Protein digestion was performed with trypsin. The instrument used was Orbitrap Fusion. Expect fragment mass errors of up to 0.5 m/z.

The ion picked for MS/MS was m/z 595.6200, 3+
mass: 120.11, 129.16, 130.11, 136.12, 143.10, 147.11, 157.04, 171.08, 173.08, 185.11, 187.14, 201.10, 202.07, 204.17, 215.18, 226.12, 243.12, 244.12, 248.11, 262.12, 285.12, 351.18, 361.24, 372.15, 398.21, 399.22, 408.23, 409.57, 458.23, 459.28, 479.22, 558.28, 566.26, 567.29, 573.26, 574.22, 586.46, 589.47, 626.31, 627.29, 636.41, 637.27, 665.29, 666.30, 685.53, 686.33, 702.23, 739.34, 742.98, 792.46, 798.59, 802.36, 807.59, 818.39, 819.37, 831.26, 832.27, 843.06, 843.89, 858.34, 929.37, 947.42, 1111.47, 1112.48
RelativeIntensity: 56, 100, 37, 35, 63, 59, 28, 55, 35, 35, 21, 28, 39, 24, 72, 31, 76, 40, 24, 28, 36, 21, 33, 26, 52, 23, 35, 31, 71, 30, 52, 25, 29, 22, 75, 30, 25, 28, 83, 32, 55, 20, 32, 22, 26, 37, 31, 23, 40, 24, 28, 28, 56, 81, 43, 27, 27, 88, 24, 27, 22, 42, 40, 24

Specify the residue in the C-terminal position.
K (lysine).

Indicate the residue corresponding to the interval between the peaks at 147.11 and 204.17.
The peaks are 57.06 apart, matching glycine (G) with residue mass 57.02.

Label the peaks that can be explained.
147.11  y1
204.17  y2
351.18  y3
408.23  y4
479.22  y5
626.31  y6
739.34  y7
1111.47  y11
792.46  y15²⁺
202.07  b2
858.34  b8
187.14  y2-NH3
120.11  immonium F
627.29  y6 M+1
1112.48  y11 M+1

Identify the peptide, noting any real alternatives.
SNNDDKPSTSLFAGFGK
Match confidence: 0.99

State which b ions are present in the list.
b2 and b8.

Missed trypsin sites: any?
Missed cleavages: none.

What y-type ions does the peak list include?
y1, y2, y3, y4, y5, y6, y7, y11 and y15.

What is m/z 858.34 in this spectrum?
Assignment for m/z 858.34: b8, i.e. the first 8 residues (SNNDDKPS), charge 1+.